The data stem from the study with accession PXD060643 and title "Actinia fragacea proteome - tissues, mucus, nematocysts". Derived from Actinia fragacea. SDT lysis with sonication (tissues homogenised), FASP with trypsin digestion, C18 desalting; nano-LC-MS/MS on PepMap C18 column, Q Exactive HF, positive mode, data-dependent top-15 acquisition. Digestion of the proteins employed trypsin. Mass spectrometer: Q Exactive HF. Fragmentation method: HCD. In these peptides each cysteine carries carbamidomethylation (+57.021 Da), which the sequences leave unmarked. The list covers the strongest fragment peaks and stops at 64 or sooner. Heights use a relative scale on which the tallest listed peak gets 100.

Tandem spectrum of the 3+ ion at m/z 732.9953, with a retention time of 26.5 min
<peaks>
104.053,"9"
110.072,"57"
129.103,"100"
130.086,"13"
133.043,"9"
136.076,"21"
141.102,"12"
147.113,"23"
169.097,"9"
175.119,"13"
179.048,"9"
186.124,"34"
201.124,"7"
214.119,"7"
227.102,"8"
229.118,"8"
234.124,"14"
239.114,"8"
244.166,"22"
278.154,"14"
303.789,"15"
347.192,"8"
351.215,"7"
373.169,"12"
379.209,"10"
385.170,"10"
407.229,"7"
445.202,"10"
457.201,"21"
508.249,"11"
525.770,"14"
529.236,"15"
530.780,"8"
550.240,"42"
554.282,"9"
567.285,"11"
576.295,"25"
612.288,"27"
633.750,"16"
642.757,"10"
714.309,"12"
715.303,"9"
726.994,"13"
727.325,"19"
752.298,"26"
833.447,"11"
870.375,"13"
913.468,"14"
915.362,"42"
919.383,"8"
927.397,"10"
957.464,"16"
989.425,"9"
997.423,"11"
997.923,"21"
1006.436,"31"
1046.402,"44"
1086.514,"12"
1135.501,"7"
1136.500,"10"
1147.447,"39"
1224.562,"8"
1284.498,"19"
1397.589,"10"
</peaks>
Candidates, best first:
* GKGTNGEGVLHTMYSDGACSR (0.99)
Formula: C88H141N29O33S2
Monoisotopic mass: 2195.9688 Da
Share of listed intensity explained: 54%
Cleavages seen: 11 of 20
Protein: Amine oxidase (LOC116296883, A0A6P8HWT9)
Protein positions: 412-432
Residues whose order the peaks leave open: G1-K2, G3-T4, G6-V9, S15-D16, G17-S20
Identified fragments:
<peaks>
104.053,"9" [imm(M)]
110.072,"57" [imm(H)]
129.103,"100" [?]
130.086,"13" [?]
133.043,"9" [imm(C(cam))]
136.076,"21" [imm(Y)]
141.102,"12" [?]
147.113,"23" [?]
169.097,"9" [b2-NH3]
175.119,"13" [y1]
179.048,"9" [?]
186.124,"34" [b2]
201.124,"7" [?]
214.119,"7" [?]
227.102,"8" [?]
229.118,"8" [?]
234.124,"14" [?]
239.114,"8" [internal HT]
244.166,"22" [?]
278.154,"14" [?]
303.789,"15" [?]
347.192,"8" [?]
351.215,"7" [?]
373.169,"12" [?]
379.209,"10" [?]
385.170,"10" [?]
407.229,"7" [?]
445.202,"10" [?]
457.201,"21" [?]
508.249,"11" [?]
525.770,"14" [b11++]
529.236,"15" [?]
530.780,"8" [?]
550.240,"42" [y5]
554.282,"9" [?]
567.285,"11" [b12-H2O++]
576.295,"25" [b12++]
612.288,"27" [?]
633.750,"16" [y11-H2O++]
642.757,"10" [y11++]
714.309,"12" [?]
715.303,"9" [?]
726.994,"13" [p-H2O+++]
727.325,"19" [p-NH3+++]
752.298,"26" [y7]
833.447,"11" [?]
870.375,"13" [y16++]
913.468,"14" [b10]
915.362,"42" [y8]
919.383,"8" [?]
927.397,"10" [y17++]
957.464,"16" [?]
989.425,"9" [?]
997.423,"11" [y19-H2O++]
997.923,"21" [y19-NH3++]
1006.436,"31" [y19++]
1046.402,"44" [y9]
1086.514,"12" [?]
1135.501,"7" [?]
1136.500,"10" [?]
1147.447,"39" [y10]
1224.562,"8" [?]
1284.498,"19" [y11]
1397.589,"10" [y12]
</peaks>